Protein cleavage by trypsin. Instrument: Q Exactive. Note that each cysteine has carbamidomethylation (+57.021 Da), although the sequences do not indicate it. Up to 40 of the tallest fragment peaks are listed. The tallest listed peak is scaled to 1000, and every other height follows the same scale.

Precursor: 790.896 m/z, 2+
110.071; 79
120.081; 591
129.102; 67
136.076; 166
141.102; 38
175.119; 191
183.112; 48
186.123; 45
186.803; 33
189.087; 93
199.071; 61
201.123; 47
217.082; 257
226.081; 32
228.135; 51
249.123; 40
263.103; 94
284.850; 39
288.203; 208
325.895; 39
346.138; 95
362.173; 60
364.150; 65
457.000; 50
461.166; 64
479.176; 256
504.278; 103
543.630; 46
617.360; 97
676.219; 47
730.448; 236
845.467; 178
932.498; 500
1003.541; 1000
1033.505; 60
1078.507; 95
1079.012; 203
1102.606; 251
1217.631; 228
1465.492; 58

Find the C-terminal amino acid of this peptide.
R (arginine).

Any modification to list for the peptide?
No reportable modification.

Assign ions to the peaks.
175.119 (y1 +R), 288.203 (y2 +L), 504.278 (y4 +SE), 617.360 (y5 +L), 730.448 (y6 +L), 845.467 (y7 +D), 932.498 (y8 +S), 1003.541 (y9 +A), 1102.606 (y10 +V), 1217.631 (y11 +D), 217.082 (b2 +DT), 364.150 (b3 +F), 479.176 (b4 +D), 199.071 (b2-H2O), 346.138 (b3-H2O), 461.166 (b4-H2O), 189.087 (a2), 183.112 (internal-LS-H2O), 201.123 (internal-LS), 249.123 (internal-TF), 263.103 (internal-FD), 362.173 (internal-FDV), 120.081 (F immonium)

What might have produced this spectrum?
{"DTFDVASDLLSELR": "confident"}

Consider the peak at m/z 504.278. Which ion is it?
Peak m/z 504.278 -> y4: the last 4 residues (SELR), charge 1+.

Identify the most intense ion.
At m/z 1003.541: y9, corresponding to the last 9 residues (ASDLLSELR), charge 1+.

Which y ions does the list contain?
y1, y2, y4, y5, y6, y7, y8, y9, y10 and y11.

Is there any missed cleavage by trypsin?
Zero.